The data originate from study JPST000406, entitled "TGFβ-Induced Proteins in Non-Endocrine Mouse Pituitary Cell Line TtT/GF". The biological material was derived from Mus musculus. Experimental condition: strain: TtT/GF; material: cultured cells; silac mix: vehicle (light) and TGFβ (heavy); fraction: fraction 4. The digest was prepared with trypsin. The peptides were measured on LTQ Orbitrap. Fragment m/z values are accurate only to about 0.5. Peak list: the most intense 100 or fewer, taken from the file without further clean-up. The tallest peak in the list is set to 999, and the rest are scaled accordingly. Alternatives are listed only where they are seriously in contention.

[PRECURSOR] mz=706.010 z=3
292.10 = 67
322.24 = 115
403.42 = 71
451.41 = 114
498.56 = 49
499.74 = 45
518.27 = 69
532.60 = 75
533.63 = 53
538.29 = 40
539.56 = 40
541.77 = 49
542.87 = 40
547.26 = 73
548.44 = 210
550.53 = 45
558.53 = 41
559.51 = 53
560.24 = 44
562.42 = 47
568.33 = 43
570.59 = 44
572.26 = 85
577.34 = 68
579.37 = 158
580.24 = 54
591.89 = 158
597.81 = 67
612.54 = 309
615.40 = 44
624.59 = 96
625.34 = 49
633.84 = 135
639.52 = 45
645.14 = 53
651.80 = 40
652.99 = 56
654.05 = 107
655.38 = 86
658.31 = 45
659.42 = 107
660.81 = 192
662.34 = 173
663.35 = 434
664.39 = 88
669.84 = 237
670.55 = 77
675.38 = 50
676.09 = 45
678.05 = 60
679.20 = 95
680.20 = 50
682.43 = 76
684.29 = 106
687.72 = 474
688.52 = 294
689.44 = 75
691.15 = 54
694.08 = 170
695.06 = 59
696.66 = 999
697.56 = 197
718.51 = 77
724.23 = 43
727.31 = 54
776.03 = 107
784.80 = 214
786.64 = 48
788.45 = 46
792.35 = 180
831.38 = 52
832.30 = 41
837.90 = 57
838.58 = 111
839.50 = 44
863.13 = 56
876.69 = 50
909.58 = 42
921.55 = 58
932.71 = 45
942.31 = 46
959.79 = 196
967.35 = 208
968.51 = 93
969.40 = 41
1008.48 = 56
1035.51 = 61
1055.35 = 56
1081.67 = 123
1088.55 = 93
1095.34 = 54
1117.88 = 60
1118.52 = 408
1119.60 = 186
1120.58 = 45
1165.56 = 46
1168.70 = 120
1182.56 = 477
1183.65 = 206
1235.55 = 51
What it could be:
1. ILHVNGFNGEGGEEDPQAAR[+6.0201]	0.99
PTMs: a heavy SILAC label on R20; Molecular formula: C83[13C]6H136N28O32; Calculated monoisotopic mass: 2115.0077 Da; Residues the ladder does not order: I1-N5, G6-E10, Q17-R20
Ions assigned: {"451.41": "y4", "548.44": "y5", "663.35": "y6", "792.35": "y7", "921.55": "y8", "1035.51": "y10", "518.27": "y10++", "577.34": "b5", "1081.67": "b10", "784.80": "b15++", "659.42": "y13-H2O++", "654.05": "b13-H2O++", "776.03": "b15-H2O++", "664.39": "y6 isotope"}